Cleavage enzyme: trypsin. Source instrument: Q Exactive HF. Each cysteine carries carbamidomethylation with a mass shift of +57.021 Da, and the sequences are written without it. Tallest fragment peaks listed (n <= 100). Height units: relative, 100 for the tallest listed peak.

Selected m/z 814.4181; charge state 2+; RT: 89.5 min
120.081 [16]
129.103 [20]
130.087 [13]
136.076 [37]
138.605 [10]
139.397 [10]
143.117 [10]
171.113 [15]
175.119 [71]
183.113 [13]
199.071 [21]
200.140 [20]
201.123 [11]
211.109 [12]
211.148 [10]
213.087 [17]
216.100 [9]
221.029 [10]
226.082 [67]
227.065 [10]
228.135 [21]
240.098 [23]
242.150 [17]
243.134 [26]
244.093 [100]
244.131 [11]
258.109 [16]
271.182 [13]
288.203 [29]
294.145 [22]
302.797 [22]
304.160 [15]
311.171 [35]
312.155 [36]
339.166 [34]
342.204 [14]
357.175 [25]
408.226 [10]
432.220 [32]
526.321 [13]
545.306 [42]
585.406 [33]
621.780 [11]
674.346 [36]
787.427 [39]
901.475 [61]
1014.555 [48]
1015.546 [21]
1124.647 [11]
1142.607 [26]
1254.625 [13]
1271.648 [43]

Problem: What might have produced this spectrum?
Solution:
  ENIEQLNLEIQER	99%

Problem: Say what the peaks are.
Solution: y1 = 175.12 | int(NI-28) = 200.14 | a2 = 216.10 | b2-18 = 226.08 | b2-17 = 227.07 | int(NI) = 228.14 | int(EQ-18) = 240.10 | int(QL) = 242.15 | int(IE) = 243.13 | b2 = 244.09 | int(EQ) = 258.11 | y2 = 304.16 | b3-18 = 339.17 | b3 = 357.18 | y3 = 432.22 | y4 = 545.31 | y5 = 674.35 | y6 = 787.43 | y7 = 901.48 | y8 = 1014.56 | y9 = 1142.61 | y10-17 = 1254.63 | y10 = 1271.65

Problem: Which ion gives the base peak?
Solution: It is b2 at m/z 244.093: the first 2 residues (EN), charge 1+.

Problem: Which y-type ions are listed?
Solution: y1, y2, y3, y4, y5, y6, y7, y8, y9 and y10.

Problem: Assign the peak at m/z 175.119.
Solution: The peak at m/z 175.119 comes from y1, that is, the last residue (R), charge 1+.

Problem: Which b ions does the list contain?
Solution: b2 and b3.